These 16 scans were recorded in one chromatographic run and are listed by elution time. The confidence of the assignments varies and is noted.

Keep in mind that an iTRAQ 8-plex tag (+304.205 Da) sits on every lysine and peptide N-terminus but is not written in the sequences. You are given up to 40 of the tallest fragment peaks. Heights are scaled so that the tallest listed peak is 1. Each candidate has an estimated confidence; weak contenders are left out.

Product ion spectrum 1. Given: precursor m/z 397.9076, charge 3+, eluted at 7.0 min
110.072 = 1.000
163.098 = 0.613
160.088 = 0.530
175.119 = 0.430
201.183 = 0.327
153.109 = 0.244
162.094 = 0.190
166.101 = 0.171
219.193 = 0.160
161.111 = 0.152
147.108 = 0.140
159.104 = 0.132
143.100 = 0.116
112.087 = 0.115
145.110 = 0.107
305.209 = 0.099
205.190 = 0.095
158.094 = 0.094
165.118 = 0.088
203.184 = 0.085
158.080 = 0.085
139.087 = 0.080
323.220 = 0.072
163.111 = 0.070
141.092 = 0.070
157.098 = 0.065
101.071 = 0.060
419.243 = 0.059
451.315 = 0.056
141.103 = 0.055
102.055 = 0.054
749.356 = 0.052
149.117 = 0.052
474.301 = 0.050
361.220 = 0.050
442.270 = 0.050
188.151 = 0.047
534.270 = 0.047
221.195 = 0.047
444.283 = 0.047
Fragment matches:
175.119,y1 +R
361.220,y3 +VS
474.301,y4 +L
158.094,y1-NH3
101.071,Q immonium
102.055,E immonium
112.087,R-NH3 immonium
Best candidate: RQELVSR, probability 65%; none of these, probability 35%

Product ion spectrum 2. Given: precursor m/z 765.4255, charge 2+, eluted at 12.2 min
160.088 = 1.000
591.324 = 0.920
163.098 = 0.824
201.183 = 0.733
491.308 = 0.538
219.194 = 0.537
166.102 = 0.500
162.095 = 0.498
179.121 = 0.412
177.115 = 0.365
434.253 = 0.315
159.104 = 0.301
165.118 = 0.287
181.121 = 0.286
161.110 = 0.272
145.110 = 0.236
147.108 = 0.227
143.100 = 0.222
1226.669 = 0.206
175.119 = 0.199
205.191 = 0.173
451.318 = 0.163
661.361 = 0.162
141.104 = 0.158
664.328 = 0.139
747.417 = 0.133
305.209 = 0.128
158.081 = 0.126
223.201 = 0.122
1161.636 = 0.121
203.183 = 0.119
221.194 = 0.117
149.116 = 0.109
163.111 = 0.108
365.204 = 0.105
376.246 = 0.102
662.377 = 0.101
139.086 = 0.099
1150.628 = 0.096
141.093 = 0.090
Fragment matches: no ion series assigned
Best candidate: unassigned

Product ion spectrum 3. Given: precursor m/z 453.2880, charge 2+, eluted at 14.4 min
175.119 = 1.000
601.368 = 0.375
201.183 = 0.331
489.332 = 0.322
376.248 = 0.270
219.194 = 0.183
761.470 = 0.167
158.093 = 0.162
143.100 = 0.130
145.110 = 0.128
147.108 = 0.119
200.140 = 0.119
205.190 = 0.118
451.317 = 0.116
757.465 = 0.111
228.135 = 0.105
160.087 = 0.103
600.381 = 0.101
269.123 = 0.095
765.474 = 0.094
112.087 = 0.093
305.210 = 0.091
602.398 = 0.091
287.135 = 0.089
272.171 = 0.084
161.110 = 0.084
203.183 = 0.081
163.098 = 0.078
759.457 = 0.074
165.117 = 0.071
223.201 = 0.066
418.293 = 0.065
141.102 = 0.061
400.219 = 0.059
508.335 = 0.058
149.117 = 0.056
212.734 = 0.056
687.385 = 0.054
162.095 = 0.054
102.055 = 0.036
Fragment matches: no ion series assigned
Best candidate: not identified

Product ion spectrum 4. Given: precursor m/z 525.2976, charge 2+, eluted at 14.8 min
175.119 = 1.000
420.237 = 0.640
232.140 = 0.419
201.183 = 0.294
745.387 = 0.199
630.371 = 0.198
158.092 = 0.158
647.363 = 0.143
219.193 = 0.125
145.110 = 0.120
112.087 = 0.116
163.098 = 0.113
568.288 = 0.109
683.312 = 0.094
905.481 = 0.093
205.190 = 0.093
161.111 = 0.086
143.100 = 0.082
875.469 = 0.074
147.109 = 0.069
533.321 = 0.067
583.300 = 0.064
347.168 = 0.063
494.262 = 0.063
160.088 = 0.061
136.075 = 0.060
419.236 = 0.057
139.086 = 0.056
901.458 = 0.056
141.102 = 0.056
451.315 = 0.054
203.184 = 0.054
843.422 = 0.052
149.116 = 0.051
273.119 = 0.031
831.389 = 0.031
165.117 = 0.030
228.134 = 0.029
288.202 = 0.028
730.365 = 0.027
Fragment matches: no ion series assigned
Best candidate: no confident match

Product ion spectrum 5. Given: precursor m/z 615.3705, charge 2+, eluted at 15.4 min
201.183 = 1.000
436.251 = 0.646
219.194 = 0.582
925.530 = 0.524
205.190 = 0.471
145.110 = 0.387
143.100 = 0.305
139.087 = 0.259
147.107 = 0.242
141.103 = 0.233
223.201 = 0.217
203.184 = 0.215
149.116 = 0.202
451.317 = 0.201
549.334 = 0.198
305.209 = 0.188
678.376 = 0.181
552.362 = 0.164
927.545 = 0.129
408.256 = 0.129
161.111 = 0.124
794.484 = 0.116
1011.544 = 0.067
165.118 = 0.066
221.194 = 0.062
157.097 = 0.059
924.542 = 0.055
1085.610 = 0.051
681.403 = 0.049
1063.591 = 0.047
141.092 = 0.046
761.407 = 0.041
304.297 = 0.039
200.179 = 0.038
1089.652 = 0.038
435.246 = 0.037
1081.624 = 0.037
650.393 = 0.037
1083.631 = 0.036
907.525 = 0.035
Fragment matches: no ion series assigned
Best candidate: no peptide assigned

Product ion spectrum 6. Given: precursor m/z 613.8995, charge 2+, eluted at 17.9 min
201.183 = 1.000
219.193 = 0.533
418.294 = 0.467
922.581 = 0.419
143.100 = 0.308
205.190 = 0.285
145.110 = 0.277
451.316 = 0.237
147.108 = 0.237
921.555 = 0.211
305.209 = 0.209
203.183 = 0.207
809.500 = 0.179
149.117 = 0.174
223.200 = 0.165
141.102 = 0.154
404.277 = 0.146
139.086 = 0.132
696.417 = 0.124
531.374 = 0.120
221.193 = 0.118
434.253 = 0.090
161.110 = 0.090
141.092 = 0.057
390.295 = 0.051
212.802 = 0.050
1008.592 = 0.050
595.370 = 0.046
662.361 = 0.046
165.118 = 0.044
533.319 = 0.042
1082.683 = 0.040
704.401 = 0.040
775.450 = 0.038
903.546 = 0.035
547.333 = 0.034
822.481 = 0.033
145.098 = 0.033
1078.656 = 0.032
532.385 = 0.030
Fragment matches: no ion series assigned
Best candidate: no reliable match

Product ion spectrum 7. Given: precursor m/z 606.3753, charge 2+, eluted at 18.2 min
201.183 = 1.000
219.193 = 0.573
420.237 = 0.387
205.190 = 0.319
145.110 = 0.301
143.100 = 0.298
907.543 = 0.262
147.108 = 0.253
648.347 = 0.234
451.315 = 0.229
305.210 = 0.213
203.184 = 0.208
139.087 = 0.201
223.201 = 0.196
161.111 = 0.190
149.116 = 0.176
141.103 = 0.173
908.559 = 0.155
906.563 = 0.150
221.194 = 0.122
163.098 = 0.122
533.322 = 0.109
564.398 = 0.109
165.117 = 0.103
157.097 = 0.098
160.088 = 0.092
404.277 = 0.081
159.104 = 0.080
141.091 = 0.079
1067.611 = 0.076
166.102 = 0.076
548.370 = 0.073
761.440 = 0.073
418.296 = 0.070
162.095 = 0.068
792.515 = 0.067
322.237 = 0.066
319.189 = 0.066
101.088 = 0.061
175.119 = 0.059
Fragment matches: no ion series assigned
Best candidate: unassigned

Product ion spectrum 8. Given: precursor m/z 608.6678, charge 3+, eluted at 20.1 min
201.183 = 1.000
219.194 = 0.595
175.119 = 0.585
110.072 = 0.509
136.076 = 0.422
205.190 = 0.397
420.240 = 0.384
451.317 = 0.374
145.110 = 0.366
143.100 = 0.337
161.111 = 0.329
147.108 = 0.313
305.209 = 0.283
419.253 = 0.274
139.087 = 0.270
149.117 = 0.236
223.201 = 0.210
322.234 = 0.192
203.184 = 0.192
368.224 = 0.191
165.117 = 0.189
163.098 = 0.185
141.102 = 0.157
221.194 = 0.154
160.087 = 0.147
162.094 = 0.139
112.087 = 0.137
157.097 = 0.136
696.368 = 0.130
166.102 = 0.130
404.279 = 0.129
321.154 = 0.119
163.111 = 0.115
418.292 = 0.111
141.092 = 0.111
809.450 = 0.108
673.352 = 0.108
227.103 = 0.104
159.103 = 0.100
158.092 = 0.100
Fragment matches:
175.119,y1 +R
696.368,y6
809.450,y7 +L
420.240,b1 +D
158.092,y1-NH3
321.154,y2-NH3
673.352,b4-NH3
112.087,R-NH3 immonium
136.076,Y immonium
Best candidate: DGGRPEVLSSALYR, probability 90%
PTMs: only the fixed ones; Precursor error: -1.6 ppm; Backbone bonds with an ion: 4 of 13; Order taken from the database: G2-V7, S9-Y13

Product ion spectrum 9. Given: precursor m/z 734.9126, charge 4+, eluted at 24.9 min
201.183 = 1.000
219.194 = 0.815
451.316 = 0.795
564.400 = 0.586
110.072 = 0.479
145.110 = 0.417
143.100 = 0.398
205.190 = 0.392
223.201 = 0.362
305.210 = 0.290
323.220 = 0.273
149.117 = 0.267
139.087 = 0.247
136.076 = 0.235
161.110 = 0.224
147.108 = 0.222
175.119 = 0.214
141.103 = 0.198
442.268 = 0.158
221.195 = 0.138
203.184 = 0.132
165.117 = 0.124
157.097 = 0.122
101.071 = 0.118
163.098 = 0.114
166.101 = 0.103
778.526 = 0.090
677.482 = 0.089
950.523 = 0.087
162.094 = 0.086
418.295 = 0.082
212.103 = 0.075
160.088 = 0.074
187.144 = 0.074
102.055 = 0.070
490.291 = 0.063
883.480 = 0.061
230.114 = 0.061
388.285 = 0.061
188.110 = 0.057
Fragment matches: no ion series assigned
Best candidate: unknown

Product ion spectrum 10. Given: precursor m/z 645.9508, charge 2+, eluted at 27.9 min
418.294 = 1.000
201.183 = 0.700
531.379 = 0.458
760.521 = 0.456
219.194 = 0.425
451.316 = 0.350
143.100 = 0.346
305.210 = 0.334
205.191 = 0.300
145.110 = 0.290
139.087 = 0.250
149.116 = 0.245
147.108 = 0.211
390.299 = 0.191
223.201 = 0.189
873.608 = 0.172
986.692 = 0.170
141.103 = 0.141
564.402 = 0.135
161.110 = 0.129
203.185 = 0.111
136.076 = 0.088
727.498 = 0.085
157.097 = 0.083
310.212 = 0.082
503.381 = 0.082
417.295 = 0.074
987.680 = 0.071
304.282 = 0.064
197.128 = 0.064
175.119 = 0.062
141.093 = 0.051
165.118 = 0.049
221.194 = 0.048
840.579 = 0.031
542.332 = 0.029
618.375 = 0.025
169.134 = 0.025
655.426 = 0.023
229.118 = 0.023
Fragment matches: no ion series assigned
Best candidate: unknown

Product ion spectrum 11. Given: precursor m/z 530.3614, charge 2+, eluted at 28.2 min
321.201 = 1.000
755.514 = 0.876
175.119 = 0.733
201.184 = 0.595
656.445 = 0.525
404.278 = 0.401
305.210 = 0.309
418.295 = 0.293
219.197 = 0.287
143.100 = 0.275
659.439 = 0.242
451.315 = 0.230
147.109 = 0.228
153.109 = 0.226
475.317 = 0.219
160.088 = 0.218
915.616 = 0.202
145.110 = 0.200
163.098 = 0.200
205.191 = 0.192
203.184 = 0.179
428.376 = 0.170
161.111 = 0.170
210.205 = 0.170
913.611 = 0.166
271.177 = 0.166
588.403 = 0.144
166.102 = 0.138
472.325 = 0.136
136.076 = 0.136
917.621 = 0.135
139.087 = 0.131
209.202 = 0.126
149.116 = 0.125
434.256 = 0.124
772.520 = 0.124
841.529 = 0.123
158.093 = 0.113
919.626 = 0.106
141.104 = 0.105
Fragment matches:
175.119,y1 +R
472.325,y4 +ALL
656.445,y6 +AI
404.278,b1 +V
475.317,b2 +A
588.403,b3 +I
659.439,b4 +A
772.520,b5 +L
158.093,y1-NH3
271.177,y2-NH3
305.210,whole tag
Best candidate: VAIALLR, probability 90%
PTMs: only the fixed ones; Precursor error: -3.4 ppm; Backbone bonds with an ion: 6 of 6; Source protein: TBC1 domain family member 24 (A0A3Q1FGR4); Order taken from the database: none

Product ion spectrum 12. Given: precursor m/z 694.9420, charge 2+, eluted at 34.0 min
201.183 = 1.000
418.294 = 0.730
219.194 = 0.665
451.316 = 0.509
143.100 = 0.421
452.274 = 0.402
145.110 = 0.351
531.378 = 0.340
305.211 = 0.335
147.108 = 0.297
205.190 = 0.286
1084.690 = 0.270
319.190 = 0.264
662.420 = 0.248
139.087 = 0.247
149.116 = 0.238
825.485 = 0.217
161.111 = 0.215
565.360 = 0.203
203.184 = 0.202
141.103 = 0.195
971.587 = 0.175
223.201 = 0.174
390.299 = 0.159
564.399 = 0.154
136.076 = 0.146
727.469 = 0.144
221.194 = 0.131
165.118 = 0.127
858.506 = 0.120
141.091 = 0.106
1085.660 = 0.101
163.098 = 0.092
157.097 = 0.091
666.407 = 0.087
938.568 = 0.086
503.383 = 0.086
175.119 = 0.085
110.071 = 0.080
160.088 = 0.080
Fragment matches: no ion series assigned
Best candidate: no peptide assigned

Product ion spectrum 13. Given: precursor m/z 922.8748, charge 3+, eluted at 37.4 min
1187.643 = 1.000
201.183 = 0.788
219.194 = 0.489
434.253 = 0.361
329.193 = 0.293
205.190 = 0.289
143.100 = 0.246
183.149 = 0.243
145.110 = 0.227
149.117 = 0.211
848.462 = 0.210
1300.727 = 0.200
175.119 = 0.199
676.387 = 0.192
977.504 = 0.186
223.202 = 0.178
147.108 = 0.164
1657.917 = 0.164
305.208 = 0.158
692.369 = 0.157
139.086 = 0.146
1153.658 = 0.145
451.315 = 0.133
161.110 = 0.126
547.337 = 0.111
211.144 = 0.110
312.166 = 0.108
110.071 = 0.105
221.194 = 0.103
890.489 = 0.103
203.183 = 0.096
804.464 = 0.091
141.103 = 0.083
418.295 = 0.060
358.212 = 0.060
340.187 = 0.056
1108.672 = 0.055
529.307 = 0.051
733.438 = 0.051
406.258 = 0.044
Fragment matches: no ion series assigned
Best candidate: none found
Several fragments fit a peptide of similar m/z: ELEKPFLLPIEGVYSIPGR (3+), giving y1 175.119, y3 329.193, y5 529.307, b2 547.337, y6 692.369, y8 848.462, y9 977.504, y11 1187.643, y12 1300.727

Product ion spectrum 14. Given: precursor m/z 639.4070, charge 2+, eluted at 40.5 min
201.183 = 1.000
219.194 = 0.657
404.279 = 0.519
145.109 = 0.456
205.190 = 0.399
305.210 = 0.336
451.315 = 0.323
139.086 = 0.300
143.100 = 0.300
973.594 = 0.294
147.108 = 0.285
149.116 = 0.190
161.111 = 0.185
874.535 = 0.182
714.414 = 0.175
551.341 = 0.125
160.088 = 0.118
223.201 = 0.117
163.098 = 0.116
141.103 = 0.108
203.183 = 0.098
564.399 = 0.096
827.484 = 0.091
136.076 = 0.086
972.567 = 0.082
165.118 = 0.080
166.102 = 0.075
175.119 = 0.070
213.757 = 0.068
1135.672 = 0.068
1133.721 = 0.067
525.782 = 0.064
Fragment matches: no ion series assigned
Best candidate: not identified

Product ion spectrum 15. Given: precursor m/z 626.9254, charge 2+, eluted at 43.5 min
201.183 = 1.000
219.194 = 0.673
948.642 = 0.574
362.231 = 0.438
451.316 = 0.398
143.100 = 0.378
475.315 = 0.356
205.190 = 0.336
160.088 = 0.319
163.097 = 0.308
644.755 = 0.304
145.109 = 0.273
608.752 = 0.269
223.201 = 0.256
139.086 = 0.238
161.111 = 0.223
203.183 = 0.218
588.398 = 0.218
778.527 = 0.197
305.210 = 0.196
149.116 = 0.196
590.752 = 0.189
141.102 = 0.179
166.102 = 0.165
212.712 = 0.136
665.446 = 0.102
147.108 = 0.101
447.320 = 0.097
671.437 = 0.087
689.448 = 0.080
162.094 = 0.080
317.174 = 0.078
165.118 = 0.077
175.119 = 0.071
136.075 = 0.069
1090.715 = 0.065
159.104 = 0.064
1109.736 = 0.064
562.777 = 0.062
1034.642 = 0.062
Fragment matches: no ion series assigned
Best candidate: no peptide assigned

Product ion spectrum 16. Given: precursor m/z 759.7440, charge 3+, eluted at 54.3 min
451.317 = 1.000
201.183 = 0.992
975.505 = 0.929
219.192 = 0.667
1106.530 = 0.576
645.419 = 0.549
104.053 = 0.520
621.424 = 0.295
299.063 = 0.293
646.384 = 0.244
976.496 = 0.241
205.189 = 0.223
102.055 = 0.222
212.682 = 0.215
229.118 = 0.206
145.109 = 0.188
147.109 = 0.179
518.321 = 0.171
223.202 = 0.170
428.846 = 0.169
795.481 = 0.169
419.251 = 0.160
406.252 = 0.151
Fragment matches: no ion series assigned
Best candidate: none found

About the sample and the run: The sample originates from Acanthochromis polyacanthus. Sample conditions: material: whole brain; time: juvenile, 5 weeks old; extract: protein, tryptic peptides, SCX fractionated; mixed channels: control and elevated CO2 (short-term, long-term, inter-generational) for sensitive and tolerant parental phenotypes. The digesting enzyme was trypsin. The instrument in this experiment was Q Exactive HF.